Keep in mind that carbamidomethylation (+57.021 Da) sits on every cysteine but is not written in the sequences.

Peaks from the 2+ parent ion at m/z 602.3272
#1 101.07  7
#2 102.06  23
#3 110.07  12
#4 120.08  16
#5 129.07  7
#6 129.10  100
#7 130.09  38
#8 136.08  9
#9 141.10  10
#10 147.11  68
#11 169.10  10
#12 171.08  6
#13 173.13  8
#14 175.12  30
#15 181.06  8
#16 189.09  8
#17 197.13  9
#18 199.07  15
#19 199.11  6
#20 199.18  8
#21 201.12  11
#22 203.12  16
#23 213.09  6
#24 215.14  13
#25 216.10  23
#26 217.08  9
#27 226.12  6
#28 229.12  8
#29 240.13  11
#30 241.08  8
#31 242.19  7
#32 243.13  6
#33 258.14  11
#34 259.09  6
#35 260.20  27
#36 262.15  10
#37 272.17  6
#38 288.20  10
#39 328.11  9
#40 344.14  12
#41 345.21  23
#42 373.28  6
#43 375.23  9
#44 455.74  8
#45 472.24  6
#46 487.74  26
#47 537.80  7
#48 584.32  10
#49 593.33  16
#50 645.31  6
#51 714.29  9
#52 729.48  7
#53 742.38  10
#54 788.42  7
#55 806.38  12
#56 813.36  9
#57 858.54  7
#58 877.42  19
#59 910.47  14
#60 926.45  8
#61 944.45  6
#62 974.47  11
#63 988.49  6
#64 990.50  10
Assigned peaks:
ion	m/z
y1+	147.11
y2+	260.20
y3+	373.28
y6+	729.48
y7+	858.54
y9++	537.80
b2+	217.08
b8+	944.45
y1-H2O+	129.10
y1-NH3+	130.09
y2-H2O+	242.19
b2-H2O+	199.07
b3-H2O+	328.11
b6-H2O+	714.29
b7-H2O+	813.36
b8-H2O+	926.45
a1+	102.06
a2+	189.09
precursor-H2O++	593.33
Assignment: ESEEKEVLLK
Certainty: 0.99
Mods: none; Theoretical neutral mass: 1202.6394 Da; Matched intensity: 44%; Backbone bonds with an ion: 7 of 9; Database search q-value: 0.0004; From protein: Serine/threonine-protein phosphatase 4 regulatory subunit 3A (PPP4R3A, Q6IN85); Precursor neutral mass: 1202.640 Da; Order taken from the database: K5-V7

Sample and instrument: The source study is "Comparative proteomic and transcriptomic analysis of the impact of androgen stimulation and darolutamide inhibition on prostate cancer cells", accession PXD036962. The sample comes from Homo sapiens. The sample: strain: VCaP; material: prostate cancer cell line. Proteins were cut into peptides with trypsin. Instrument: Q Exactive Plus (fragmentation by HCD).